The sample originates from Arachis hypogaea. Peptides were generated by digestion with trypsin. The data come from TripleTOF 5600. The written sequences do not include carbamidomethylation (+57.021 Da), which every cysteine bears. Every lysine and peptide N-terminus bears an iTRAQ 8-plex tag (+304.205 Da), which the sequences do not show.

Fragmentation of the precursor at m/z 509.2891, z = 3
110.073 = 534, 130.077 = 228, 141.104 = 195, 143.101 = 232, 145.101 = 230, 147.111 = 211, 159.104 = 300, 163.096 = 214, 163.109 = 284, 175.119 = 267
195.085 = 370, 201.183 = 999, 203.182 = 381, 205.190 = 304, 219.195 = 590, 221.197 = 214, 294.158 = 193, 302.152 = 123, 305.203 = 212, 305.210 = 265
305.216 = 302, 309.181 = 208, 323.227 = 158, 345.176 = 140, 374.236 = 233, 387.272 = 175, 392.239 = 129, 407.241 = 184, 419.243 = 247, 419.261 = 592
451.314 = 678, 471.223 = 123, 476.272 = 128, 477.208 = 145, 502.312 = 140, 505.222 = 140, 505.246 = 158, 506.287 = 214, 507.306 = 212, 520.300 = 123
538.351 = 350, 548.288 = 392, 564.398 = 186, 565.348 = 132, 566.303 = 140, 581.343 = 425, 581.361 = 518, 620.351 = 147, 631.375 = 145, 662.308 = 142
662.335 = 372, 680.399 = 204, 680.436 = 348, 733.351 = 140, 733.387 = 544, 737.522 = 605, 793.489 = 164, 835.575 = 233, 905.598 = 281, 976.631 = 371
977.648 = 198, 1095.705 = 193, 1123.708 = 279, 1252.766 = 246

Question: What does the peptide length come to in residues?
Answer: Peptide length = 11 residues.

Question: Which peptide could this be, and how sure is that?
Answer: NENALVGHLVR
Conf.: confident

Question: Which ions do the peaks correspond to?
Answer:
419.261,b1
733.387,b4
110.073,H immonium
581.343,y5
548.288,b2
662.335,b3
175.119,y1
305.210,intact tag
507.306,y4-NH3
294.158,int. VGH
407.241,int. LVGH
387.272,y3
793.489,y7
520.300,a2

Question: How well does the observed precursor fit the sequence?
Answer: With a calculated m/z of 509.2966, the error comes to -14.7 ppm.